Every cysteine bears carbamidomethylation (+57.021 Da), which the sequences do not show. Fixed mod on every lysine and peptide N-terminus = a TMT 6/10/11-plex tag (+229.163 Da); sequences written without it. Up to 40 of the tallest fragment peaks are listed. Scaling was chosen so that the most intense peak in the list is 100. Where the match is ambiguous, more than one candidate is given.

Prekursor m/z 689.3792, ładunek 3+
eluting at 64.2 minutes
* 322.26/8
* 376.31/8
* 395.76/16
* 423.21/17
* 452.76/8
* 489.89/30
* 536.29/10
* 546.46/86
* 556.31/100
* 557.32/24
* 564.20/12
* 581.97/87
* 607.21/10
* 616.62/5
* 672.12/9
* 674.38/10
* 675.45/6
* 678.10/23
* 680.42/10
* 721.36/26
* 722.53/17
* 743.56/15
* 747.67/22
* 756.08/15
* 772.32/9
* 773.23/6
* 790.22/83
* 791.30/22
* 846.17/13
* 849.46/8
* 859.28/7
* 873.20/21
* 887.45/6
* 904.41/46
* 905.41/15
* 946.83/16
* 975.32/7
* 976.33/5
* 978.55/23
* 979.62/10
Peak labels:
mz,ion
322.26,y2 +FR
564.20,y4 +NQ
790.22,y6 +PE
395.76,y6++
904.41,y7 +N
452.76,y7++
975.32,y8 +A
756.08,y13++
556.31,b3 +NLV
849.46,b6 +PPV
978.55,b7 +E
489.89,b7++
546.46,b8++ +L
581.97,b9++ +A
873.20,b14++
772.32,y6-H2O
887.45,y7-NH3
557.32,b3 M+1
791.30,y6 M+1
905.41,y7 M+1
976.33,y8 M+1
979.62,b7 M+1
Top hit: NLVPPVELANPENQFR, 99%
Modified residues: only the fixed ones; Monoisotopic mass: 2065.1159 Da; Explained intensity: 74%; Bonds covered: 8 of 15; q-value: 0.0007; Precursor neutral mass: 2065.116 Da; Termini: one end was not made by the enzyme

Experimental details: Source species: Homo sapiens. Proteolysis: trypsin. The data were collected using CID fragmentation. Fragment masses are of low resolution, good to about 0.5 m/z.